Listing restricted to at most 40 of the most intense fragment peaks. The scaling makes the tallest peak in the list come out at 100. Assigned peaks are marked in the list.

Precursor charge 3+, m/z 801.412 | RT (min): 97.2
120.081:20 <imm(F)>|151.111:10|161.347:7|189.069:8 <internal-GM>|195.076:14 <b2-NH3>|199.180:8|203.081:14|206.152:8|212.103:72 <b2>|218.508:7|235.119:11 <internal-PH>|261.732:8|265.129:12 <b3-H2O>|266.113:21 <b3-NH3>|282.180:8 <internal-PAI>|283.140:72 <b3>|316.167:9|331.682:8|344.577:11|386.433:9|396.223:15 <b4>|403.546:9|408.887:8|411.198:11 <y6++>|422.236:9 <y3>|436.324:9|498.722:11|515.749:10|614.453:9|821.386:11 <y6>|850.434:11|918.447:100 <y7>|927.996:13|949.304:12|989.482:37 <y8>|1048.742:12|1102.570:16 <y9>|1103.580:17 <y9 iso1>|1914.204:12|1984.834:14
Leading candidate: NPAIIFGMVDEILAPHFDFQK
ID confidence: 90%
Modified residues: none | Monoisotopic mass: 2401.2140 Da | Cleavages seen: 8 of 20 | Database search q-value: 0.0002

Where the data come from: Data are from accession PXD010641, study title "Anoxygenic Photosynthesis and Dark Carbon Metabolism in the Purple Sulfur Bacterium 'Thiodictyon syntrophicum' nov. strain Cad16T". Derived from Candidatus Thiodictyon syntrophicum str. Cad16. Recorded for this sample: strain: Cad16T; genome: GCA_002813775.1; material: cells from in situ dialysis bag culture; medium: autotrophic Pfennig's medium II; setting: Lake Cadagno chemocline, in situ. The enzyme used for digestion was trypsin. The instrument was Q Exactive, and the fragmentation method was HCD.